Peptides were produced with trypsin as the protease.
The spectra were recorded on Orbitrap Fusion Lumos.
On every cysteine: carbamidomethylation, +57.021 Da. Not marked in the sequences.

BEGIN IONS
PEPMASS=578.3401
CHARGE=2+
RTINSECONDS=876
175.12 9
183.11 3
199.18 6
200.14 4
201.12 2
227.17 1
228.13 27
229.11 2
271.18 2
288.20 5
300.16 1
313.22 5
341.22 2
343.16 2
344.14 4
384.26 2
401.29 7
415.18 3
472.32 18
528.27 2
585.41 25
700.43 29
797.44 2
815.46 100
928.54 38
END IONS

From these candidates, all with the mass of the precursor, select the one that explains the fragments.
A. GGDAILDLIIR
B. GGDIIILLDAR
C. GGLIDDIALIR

Choice C (GGLIDDIALIR). Tally of matched b and y ions: 3 for A, 3 for B and 10 for C.

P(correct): 99%
What each peak is: 175.12: y1; 288.20: y2; 401.29: y3; 472.32: y4; 585.41: y5; 700.43: y6; 815.46: y7; 928.54: y8; 228.13: b3; 341.22: b4; 271.18: y2-NH3; 384.26: y3-NH3; 797.44: y7-H2O; 200.14: a3; 313.22: a4; 199.18: internal LI-CO; 227.17: internal LI; 300.16: internal DIA; 344.14: internal IDD; 415.18: internal DDIA